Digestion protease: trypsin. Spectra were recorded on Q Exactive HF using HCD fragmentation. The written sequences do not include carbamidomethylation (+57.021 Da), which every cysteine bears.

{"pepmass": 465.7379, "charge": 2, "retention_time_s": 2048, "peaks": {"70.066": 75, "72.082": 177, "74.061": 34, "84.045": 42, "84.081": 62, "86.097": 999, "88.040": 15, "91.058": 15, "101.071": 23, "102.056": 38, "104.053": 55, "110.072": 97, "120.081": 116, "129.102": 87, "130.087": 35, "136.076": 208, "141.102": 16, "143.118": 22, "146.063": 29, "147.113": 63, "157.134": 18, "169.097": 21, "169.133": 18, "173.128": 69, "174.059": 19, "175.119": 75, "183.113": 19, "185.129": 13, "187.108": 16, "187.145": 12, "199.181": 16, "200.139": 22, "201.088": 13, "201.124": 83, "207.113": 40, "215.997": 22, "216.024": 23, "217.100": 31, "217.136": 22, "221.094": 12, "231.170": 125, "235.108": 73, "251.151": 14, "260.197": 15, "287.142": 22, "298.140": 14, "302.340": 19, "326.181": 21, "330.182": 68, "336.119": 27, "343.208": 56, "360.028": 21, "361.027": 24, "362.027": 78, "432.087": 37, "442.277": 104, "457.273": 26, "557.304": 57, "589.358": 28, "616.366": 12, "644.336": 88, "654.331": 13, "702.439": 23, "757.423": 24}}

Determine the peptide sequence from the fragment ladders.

Precursor at m/z 465.7379 and 2+, hence neutral mass 929.461 Da.

Stepping through the y ions from the C-terminus, beginning from water plus a proton (19.018):
y1 175.119: +156.101 = R
y3 343.208: +168.089 = tentatively A + P, order unknown
y4 442.277: +99.069 = V
y5 557.304: +115.027 = D
y6 644.336: +87.032 = S
y7 757.423: +113.087 = L/I
The whole peptide (MH+) lies 173.05 above the last y ion, matching M with the terminal +42.01

b series (read from the N-terminus; start 1.007, a proton):
b1 174.059: +173.052 = M with the terminal +42.01
b2 287.142: +113.083 = L/I

Partial sequence: [+42.0106]-MLSDV[gap 168.089]R. L stands for leucine or isoleucine, which have the same mass.

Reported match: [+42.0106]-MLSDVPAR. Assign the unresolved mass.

168.089: PA, 168.090 by calculation
Total: 929.464 Da calculated, 929.461 Da from the precursor.

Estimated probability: 99%
What each peak is:
- imm. P, 70.066
- imm. V, 72.082
- imm. L/I, 86.097
- imm. D, 88.040
- imm. M, 104.053
- internal PA-CO, 141.102
- a1, 146.063
- internal PA, 169.097
- internal LS-CO, 173.128
- b1, 174.059
- y1, 175.119
- internal LS-H2O, 183.113
- internal LS, 201.124
- b2, 287.142
- y3-NH3, 326.181
- y3, 343.208
- y4, 442.277
- y5, 557.304
- y6, 644.336
- y7, 757.423